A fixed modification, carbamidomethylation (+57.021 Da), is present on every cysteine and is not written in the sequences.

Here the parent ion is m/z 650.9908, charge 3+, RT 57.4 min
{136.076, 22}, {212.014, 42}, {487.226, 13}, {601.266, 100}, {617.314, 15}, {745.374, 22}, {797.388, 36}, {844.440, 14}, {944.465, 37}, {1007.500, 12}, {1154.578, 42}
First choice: RTNDNPVFYVQYAHAR
Certainty: 90%
PTMs: none
Calculated monoisotopic mass: 1949.9496 Da
Mass error: +0.5 ppm
Share of listed intensity explained: 88%
Bonds covered: 7 of 15
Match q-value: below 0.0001
Order not shown by the fragments: R1-D4, P6-V7, Y12-R16
Fragment matches:
mz,ion
136.08,imm. Y
487.23,b4
601.27,b5
617.31,y5
745.37,y6
797.39,b7
844.44,y7
944.47,b8
1007.50,y8
1154.58,y9

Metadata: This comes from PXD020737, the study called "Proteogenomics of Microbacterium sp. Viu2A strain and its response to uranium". Organism(s): Microbacterium sp. Conditions of this sample: strain: Viu2A. Proteolysis was carried out with trypsin. Tandem mass spectra were obtained on Q Exactive HF.